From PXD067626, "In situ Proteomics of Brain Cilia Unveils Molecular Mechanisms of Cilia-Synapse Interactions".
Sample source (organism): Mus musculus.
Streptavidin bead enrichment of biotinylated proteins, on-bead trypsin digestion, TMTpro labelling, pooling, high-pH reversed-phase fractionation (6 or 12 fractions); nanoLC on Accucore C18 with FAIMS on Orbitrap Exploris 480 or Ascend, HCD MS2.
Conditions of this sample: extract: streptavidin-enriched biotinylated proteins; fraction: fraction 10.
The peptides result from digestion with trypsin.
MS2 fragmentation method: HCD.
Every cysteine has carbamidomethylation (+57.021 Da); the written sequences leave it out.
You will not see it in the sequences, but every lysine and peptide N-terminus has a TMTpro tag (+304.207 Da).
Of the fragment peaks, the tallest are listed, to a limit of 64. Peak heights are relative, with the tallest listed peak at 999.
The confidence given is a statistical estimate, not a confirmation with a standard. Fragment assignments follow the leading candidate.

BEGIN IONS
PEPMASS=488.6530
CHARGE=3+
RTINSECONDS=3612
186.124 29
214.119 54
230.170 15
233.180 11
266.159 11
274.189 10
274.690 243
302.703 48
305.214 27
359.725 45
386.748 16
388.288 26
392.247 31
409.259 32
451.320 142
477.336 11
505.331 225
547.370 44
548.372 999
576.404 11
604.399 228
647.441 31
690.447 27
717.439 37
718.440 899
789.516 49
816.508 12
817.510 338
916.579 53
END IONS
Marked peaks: 548.372 [y2], 718.440 [b4], 817.510 [b5], 274.690 [y2++], 604.399 [b3], 505.331 [b2], 451.320 [y1], 214.119 [VN internal], 916.579 [b6], 789.516 [a5], 647.441 [y3], 392.247 [b1], 186.124 [VN-CO internal], 305.214 [tag ion], 690.447 [a4], 576.404 [a3], 477.336 [a2]
Matches:
1. SLVNVVPK - confident
Modifications: only the fixed ones; Elemental formula: C55[13C]14H120N12[15N]4O17; Calculated monoisotopic mass: 1462.9368 Da; Precursor mass error: +0.2 ppm; Matched intensity: 92%; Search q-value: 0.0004; Termini: one end was not made by the enzyme